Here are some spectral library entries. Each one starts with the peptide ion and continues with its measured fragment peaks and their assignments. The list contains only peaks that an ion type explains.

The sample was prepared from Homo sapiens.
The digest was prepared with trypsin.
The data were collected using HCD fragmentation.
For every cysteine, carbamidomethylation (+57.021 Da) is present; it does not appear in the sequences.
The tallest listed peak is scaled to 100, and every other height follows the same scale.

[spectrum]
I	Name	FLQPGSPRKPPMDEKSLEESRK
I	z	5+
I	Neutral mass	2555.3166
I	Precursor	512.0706
#mass | RelativeIntensity | Annotation
101.07 | 15 | immonium Q
102.06 | 12 | immonium E
120.08 | 100 | immonium F
129.10 | 27 | y1-H2O+
130.09 | 13 | y1-NH3+
147.11 | 21 | y1+
233.16 | 40 | a2+
261.16 | 12 | b2+
381.21 | 5 | y6++
390.25 | 7 | y3+
515.93 | 9 | y13+++
519.29 | 9 | y4+
543.28 | 29 | b5+
553.29 | 8 | y9++
570.29 | 19 | b15+++
648.33 | 15 | y5+
691.02 | 6 | y18+++
723.37 | 21 | y19+++
724.85 | 6 | y12++
744.38 | 4 | y6-NH3+
761.41 | 6 | y6+
848.44 | 10 | y7+
Chance of being right: 99%